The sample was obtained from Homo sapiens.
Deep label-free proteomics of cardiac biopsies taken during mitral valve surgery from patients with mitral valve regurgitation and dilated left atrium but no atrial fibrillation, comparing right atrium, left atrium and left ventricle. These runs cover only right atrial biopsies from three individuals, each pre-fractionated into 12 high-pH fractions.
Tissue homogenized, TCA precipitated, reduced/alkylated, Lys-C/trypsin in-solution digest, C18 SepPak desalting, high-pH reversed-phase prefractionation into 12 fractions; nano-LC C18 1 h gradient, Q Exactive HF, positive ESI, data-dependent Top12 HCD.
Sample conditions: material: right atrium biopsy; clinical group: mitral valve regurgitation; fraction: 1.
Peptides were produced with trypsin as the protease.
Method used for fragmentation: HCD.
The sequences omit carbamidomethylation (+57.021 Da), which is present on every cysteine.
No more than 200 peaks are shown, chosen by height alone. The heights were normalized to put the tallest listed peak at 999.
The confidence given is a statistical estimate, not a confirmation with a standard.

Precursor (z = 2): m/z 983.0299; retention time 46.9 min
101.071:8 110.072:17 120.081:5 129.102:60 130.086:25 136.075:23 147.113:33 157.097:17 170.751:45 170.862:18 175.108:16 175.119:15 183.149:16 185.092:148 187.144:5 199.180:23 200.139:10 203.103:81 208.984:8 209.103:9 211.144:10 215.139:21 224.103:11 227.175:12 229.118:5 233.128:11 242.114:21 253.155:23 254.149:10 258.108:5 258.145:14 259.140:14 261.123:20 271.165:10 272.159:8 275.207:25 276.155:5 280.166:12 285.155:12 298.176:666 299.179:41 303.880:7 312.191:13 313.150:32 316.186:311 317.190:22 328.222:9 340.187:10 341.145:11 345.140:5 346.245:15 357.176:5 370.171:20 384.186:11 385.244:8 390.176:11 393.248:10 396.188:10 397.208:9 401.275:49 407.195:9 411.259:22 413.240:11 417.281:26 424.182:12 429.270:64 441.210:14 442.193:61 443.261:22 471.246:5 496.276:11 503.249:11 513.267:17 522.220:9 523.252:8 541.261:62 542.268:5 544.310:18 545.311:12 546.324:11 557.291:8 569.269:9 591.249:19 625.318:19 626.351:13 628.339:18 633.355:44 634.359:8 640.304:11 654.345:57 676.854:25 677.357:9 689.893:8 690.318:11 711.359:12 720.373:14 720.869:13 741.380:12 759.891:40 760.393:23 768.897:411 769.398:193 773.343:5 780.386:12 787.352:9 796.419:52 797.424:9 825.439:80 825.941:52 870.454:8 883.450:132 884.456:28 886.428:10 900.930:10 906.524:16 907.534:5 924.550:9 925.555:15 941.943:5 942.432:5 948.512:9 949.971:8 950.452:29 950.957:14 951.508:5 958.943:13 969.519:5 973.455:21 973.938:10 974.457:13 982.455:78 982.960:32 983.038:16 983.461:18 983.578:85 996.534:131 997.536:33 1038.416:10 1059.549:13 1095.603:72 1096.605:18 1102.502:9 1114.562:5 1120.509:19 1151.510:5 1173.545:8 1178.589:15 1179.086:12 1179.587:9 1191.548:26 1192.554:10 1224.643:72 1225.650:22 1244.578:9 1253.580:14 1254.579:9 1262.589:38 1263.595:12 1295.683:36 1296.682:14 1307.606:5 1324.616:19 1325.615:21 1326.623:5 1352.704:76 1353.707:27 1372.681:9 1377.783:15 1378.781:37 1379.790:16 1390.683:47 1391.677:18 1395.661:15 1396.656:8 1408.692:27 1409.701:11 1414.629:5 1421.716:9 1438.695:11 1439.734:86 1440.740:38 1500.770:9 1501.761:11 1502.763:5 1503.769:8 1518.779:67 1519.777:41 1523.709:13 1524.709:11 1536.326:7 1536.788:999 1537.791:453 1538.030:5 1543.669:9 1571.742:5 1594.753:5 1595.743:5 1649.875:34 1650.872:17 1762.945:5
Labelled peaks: 147.113 y1, 275.207 y2, 346.245 y3, 417.281 y4, 546.324 y5, 633.355 y6, 796.419 y7, 883.450 y8, 996.534 y9, 1095.603 y10, 1224.643 y11, 1295.683 y12, 1352.704 y13, 676.854 y13^2, 1439.734 y14, 720.373 y14^2, 1536.788 y15, 768.897 y15^2, 1649.875 y16, 825.439 y16^2, 1762.945 y17, 203.103 b2, 316.186 b3, 429.270 b4, 870.454 b9, 969.519 b10, 129.102 y1-H2O, 130.086 y1-NH3, 1421.716 y14-H2O, 1518.779 y15-H2O, 759.891 y15-H2O^2, 185.092 b2-H2O, 298.176 b3-H2O, 411.259 b4-H2O, 951.508 b10-H2O, 175.108 a2, 401.275 a4, 183.149 int LP-CO, 187.144 int TL-CO, 199.180 int LL-CO, 200.139 int AK, 211.144 int LP, 215.139 int TL, 224.103 int PSG-H2O, 227.175 int LL, 229.118 int EV, 242.114 int PSG, 258.108 int GAE, 313.150 int PSGA, 328.222 int TLL, 345.140 int SGAE, 357.176 int GAEV, 413.240 int AEVL, 442.193 int PSGAE, 541.261 int PSGAEV, 136.075 Imm-Y, 299.179 b3-H2O iso1, 317.190 b3 iso1, 542.268 int PSGAEV iso1, 634.359 y6 iso1, 677.357 y13^2 iso1, 720.869 y14^2 iso1, 760.393 y15-H2O^2 iso1, 769.398 y15^2 iso1, 797.424 y7 iso1, 825.941 y16^2 iso1, 884.456 y8 iso1, 997.536 y9 iso1, 1096.605 y10 iso1, 1225.650 y11 iso1, 1296.682 y12 iso1, 1353.707 y13 iso1, 1440.740 y14 iso1, 1519.777 y15-H2O iso1, 1537.791 y15 iso1, 1650.872 y16 iso1
Call: TTLLPSGAEVLSYSEAAKK 99%
Elemental formula: C87H145N21O30; Calculated mass: 1964.0466 Da; Precursor error: -0.7 ppm; Bond coverage: 17 of 18; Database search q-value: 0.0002; Taxon: Homo sapiens; Residues whose order the peaks leave open: none